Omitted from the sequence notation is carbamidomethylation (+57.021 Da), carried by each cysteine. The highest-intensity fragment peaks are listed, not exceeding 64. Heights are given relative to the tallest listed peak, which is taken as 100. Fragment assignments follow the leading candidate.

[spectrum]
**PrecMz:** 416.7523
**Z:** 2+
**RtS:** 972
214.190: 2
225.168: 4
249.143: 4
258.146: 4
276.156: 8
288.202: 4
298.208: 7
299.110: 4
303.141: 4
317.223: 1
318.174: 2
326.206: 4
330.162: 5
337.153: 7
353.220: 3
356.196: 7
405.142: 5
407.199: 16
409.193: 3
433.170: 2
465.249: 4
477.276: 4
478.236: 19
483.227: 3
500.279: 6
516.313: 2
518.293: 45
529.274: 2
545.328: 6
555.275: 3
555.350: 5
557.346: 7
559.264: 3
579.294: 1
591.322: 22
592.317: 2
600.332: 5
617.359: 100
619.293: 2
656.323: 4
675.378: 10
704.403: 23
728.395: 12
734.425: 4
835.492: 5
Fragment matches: a2 at 214.190 | y2-H2O at 258.146 | y2 at 276.156 | y3 at 407.199 | y4 at 478.236 | b5 at 557.346 | y5 at 591.322 | y6 at 704.403
Matches: {"KLIAMEK": "secure, 99%"}
Calculated mass: 831.4888 Da | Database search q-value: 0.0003 | Neutral mass: 831.490 Da | Order taken from the database: E6-K7

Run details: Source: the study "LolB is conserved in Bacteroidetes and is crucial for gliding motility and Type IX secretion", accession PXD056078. The sample comes from Flavobacterium johnsoniae. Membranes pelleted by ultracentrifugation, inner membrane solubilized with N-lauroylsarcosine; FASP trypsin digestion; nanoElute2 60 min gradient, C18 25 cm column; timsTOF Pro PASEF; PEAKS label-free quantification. enzyme=trypsin. Note that the instrument was timsTOF Pro.